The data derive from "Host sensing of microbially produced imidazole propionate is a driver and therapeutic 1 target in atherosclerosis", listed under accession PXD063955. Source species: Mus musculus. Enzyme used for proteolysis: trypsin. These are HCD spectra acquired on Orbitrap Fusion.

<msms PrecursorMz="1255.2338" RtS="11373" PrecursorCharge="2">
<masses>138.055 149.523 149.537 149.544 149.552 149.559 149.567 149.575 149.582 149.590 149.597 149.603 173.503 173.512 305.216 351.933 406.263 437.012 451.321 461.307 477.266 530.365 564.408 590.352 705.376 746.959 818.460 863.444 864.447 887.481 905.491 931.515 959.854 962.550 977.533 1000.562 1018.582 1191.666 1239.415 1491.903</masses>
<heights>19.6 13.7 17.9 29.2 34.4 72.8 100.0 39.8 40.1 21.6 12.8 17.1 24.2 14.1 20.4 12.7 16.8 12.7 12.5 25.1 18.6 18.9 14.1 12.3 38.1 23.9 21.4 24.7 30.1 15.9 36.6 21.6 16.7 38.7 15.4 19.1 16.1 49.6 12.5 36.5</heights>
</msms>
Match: [+304.2071]-GDLDISIPK[+304.2071]PEGDLK[+304.2071]
Assignment confidence: 99%
Chemical formula: C94[13C]21H192N20[15N]6O34
Precursor mass error: -3.6 ppm
Cleavages seen: 9 of 14
Protein's organism: Mus musculus
Matched peaks:
451.321	y1
564.408	y2
962.550	y6
1491.903	y8
477.266	b2
590.352	b3
705.376	b4
818.460	b5
905.491	b6
1018.582	b7
887.481	b6-H2O
1000.562	b7-H2O
305.216	tag ion